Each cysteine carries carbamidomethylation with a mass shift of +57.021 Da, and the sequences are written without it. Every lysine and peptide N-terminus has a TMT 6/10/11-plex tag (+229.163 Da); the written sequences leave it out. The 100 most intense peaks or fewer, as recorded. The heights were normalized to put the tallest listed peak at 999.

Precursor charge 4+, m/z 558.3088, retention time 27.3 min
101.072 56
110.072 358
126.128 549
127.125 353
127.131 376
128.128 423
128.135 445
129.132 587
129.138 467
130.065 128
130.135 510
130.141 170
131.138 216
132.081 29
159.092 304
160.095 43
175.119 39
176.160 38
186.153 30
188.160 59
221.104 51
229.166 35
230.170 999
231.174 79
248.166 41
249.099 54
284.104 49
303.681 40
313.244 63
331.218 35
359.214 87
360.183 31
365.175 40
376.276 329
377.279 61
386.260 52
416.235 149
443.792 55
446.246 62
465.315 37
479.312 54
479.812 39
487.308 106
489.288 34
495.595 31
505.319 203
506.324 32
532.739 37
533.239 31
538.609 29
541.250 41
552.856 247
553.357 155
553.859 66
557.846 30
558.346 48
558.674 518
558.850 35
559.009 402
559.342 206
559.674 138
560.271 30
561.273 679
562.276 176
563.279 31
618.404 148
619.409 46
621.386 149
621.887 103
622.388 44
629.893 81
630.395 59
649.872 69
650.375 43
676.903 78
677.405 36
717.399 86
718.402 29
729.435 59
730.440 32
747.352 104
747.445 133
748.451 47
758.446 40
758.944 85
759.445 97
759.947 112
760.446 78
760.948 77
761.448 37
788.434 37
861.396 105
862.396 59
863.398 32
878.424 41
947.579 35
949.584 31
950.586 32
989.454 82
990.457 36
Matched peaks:
- intact tag, 230.170
- b3, 561.273
- reporter ion, 129.132
- reporter ion, 126.128
- reporter ion, 130.135
- reporter ion, 129.138
- reporter ion, 128.135
- reporter ion, 128.128
- reporter ion, 127.131
- imm. H, 110.072
- reporter ion, 127.125
- y1, 376.276
- imm. W, 159.092
- y5²⁺, 552.856
- reporter ion, 131.138
- y2, 505.319
- b3 M+1, 562.276
- reporter ion, 130.141
- y5²⁺ M+1, 553.357
- y6²⁺, 621.386
- y3, 618.404
- y4, 747.445
- y2-H2O, 487.308
- b5, 861.396
- b4, 747.352
- y6²⁺ M+1, 621.887
- b1, 359.214
- b6, 989.454
- intact tag M+1, 231.174
- y7-NH3²⁺, 676.903
- y5²⁺ M+2, 553.859
- b2, 446.246
- y1 M+1, 377.279
- y4-H2O, 729.435
- b5 M+1, 862.396
- imm. Q, 101.072
- y4 M+1, 748.451
- y3 M+1, 619.409
- y6²⁺ M+2, 622.388
- imm. W M+1, 160.095
- b6 M+1, 990.457
- y7-NH3²⁺ M+1, 677.405
- a1, 331.218
- y2 M+1, 506.324
- b5 M+2, 863.398
- y4-H2O M+1, 730.440
- b3 M+2, 563.279
Possible peptides:
1) ESDWNQHKELEK: very strong
PTMs: only the fixed ones | Chemical formula: C90[13C]12H159N22[15N]3O30 | Error: +2.8 ppm | Share of listed intensity explained: 71% | Bonds covered: 11 of 11 | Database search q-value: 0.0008 | Protein: Myc box-dependent-interacting protein 1 (Bin1, O08539) | Location: 563-574 | Organism: Mus musculus

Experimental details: Sample from Mus musculus. Proteins were proteolysed with trypsin. Mass spectrometer Q Exactive, fragmentation HCD.